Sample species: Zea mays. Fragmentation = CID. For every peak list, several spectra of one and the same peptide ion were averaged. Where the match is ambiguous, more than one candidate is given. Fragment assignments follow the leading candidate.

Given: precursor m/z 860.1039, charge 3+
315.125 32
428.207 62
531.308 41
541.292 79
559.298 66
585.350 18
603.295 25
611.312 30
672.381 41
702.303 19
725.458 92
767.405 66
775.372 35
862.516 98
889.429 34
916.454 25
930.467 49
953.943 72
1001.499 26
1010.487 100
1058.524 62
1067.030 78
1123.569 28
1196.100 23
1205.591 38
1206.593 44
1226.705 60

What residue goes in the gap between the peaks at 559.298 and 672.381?
The observed gap, 113.083, agrees with the residue mass of leucine or isoleucine (L/I), 113.084.

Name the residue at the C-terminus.
It is arginine (R).

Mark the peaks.
611.312 -> y5, 767.405 -> y7 +GV, 930.467 -> y8 +Y, 1001.499 -> y9 +A, 1058.524 -> y10 +G, 1205.591 -> y11 +F, 603.295 -> y11^2, 775.372 -> y14^2 +C(+57.02)LA, 889.429 -> y16^2 +DI, 953.943 -> y17^2 +E, 1010.487 -> y18^2 +I, 1067.030 -> y19^2 +L, 1123.569 -> y20^2 +L, 559.298 -> b6, 672.381 -> b7 +I, 916.454 -> b9 +ED, 315.125 -> b4-18, 428.207 -> b5-18, 541.292 -> b6-18, 531.308 -> a6, 1206.593 -> y11 isotope

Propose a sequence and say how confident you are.
TSGSLLIEDIC(+57.02)LAFGAYGVDHAIR, 99%

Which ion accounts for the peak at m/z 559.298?
The signal at m/z 559.298 is annotated b6: the first 6 residues (TSGSLL), charge 1+.

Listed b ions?
b6, b7 and b9.

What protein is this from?
Indole-3-acetaldehyde oxidase (AO1, O23887), residues 449 to 472.

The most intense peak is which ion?
The peak at m/z 1010.487 is assigned to y18^2, which represents the last 18 residues (IEDICLAFGAYGVDHAIR), charge 2+.